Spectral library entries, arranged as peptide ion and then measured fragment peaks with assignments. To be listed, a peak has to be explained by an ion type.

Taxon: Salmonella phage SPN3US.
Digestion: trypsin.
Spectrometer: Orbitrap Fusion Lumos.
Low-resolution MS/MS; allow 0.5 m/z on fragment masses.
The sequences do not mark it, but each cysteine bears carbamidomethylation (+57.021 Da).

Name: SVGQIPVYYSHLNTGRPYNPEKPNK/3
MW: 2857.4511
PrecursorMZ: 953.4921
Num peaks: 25
129.11 21 y1-H2O
147.06 17 y1
159.12 76 a2
169.10 32 b2-H2O
187.05 100 b2
243.11 19 y2-H2O or b5²⁺
261.19 47 y2
340.26 18 y3-H2O
354.15 23 b4-H2O
355.13 24 b4-NH3
358.20 86 y3
359.18 16 y3 13C
372.18 97 b4
373.23 14 b4 13C
457.28 28 a5
467.28 15 b5-H2O
468.25 23 b5-NH3 or y4-H2O
485.21 36 b5
486.23 43 y4
712.49 26 y6
792.30 34 y20³⁺
926.65 17 y16²⁺ or b17-H2O²⁺
935.51 22 b17²⁺
1008.05 25 y17²⁺ or b18-H2O²⁺
1187.81 96 y20²⁺
ID confidence: 99%